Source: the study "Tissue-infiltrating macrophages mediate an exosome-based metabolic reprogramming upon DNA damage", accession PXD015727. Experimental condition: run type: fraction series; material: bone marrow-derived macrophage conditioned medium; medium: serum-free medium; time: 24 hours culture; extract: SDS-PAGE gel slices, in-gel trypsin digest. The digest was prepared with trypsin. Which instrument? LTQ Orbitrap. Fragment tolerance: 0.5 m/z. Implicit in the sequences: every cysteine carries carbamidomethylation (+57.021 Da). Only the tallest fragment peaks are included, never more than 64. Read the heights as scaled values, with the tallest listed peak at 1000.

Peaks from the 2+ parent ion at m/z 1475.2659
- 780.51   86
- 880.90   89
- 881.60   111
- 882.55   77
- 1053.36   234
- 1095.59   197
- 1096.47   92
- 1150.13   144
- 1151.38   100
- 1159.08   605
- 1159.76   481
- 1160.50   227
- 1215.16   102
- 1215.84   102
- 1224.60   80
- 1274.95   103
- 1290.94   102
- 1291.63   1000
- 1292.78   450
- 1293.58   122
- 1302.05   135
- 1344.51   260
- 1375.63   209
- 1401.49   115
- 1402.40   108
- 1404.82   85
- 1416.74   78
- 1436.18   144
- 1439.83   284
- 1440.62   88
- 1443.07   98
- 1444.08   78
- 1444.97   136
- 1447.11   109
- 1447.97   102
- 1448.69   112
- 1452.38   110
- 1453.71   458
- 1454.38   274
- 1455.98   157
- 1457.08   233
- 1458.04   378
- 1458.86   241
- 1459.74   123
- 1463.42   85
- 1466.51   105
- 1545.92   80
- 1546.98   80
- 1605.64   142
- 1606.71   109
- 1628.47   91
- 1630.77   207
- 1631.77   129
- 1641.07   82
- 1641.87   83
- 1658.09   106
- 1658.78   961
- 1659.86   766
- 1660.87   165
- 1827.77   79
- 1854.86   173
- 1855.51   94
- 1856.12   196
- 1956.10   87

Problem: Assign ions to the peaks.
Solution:
y7 780.51
y8 881.60
y10 1095.59
y12 1291.63
y13 1404.82
y16 1605.64
y20 2+ 1053.36
b12 1344.51
b13 1401.49
b16 1658.78
b18 1854.86
b19 1956.10
y22 2+ or b22 2+ 1159.08
p-H2O 2+ 1466.51
y8 iso1 882.55
y10 iso1 1096.47
y12 iso1 1292.78
b13 iso1 1402.40
y16 iso1 1606.71
b16 iso1 1659.86

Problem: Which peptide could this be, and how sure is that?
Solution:
  TVFGVEPDLTREGGSIPVTLTFQEATGK [0.99]

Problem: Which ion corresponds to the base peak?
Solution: For m/z 1291.63, the assignment is y12: the last 12 residues (PVTLTFQEATGK), charge 1+.

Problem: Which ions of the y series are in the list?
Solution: y7, y8, y10, y12, y13, y16 and y20.

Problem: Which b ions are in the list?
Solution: b12, b13, b16, b18 and b19.